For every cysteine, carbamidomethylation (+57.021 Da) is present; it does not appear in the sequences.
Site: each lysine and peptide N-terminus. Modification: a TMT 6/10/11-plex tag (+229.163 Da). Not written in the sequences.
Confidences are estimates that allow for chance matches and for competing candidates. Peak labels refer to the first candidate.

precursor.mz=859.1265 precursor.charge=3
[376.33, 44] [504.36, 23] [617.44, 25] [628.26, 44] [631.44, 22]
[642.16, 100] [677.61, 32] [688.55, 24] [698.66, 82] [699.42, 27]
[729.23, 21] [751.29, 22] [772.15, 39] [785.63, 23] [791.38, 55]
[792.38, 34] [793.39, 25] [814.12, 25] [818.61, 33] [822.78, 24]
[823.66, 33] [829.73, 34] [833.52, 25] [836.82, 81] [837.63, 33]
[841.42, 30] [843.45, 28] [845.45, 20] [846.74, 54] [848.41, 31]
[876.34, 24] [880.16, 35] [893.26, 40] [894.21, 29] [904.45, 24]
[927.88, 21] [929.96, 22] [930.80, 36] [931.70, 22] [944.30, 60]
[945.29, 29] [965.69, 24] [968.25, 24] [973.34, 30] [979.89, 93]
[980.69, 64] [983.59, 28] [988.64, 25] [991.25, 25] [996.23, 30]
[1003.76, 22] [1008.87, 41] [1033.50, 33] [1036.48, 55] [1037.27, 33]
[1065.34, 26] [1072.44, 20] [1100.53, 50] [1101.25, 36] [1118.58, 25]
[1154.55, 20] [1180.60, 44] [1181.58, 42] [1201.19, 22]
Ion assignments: 631.44: y5; 791.38: y6; 904.45: y7; 1033.50: y8; 1180.60: y9; 1100.53: y19^2; 1154.55: b9; 642.16: b10^2; 698.66: b11^2; 772.15: b12^2; 836.82: b13^2; 893.26: b14^2; 1008.87: b16^2; 1201.19: b19^2; 973.34: b15^2 or y17^2; 792.38: y6 13C
Call: FRPVPGSALQIFELCAQEQR
Estimated confidence: 0.99
Next best: nothing close
PTMs: only the fixed ones | Calculated monoisotopic mass: 2574.3580 Da | Explained intensity: 32% | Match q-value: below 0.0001 | From protein: eEF1A lysine and N-terminal methyltransferase (METTL13, Q8N6R0) | Residues: 212-231 | Precursor neutral mass: 2574.358 Da | Order not fixed by the main ion series: R2-L9, Q17-Q19

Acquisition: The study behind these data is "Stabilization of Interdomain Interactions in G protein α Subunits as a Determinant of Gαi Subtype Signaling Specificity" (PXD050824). Sample species: Homo sapiens. Enzyme: trypsin. Mass spectrometer: Orbitrap Fusion. Fragmentation method: CID. Low-resolution MS/MS; allow 0.5 m/z on fragment masses.